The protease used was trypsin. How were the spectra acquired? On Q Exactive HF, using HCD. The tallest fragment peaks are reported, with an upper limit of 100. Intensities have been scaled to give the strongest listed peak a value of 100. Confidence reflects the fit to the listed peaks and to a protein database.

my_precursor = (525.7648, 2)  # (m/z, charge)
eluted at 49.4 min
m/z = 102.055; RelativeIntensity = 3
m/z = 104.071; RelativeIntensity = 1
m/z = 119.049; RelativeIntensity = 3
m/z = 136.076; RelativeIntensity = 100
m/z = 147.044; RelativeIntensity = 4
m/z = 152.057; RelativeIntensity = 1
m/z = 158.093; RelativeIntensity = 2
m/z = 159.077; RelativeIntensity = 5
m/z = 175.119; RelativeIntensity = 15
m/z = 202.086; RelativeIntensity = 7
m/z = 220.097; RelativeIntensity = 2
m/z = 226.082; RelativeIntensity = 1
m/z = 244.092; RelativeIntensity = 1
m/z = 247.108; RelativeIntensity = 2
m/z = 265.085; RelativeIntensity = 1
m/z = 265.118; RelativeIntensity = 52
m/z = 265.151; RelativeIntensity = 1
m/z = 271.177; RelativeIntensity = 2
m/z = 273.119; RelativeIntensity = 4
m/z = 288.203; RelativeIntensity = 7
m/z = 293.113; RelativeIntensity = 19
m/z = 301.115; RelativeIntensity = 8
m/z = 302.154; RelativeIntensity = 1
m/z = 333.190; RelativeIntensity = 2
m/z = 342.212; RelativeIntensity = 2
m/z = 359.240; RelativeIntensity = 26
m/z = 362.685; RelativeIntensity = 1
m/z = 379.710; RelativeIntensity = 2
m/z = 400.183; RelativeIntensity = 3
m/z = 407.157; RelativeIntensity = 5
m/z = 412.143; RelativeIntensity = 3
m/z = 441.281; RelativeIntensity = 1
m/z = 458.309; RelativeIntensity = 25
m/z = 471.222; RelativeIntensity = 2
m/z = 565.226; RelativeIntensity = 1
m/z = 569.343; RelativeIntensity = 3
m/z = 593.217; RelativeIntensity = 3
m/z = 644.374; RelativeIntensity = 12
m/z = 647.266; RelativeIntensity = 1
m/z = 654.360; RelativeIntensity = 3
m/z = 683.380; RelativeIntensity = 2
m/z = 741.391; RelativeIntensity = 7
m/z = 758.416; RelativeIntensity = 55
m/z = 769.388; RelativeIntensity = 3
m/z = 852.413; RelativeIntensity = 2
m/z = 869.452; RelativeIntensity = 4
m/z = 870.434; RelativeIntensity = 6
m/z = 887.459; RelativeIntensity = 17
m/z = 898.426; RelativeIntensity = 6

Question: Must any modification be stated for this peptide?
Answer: Yes, the peptide carries carbamidomethylation on E4.

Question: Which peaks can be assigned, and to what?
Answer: y1 (175.119), y2 (288.203), y3 (359.240), y4 (458.309), y5 (644.374), y6 (758.416), y6 2+ (379.710), y7 (887.459), b2 (293.113), b3 (407.157), b4 (593.217), y1-NH3 (158.093), y2-NH3 (271.177), y3-NH3 (342.212), y4-NH3 (441.281), y6-NH3 (741.391), y7-H2O (869.452), y7-NH3 (870.434), a2 (265.118), a4 (565.226), int. EN-H2O (226.082), int. EN (244.092), int. NE(+57.02)-CO (273.119), int. NE(+57.02) (301.115), int. NE(+57.02)V (400.183), int. NE(+57.02)VA (471.222), E immonium (102.055), Y immonium (136.076)

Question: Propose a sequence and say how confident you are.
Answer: YENE(+57.02)VALR (very likely)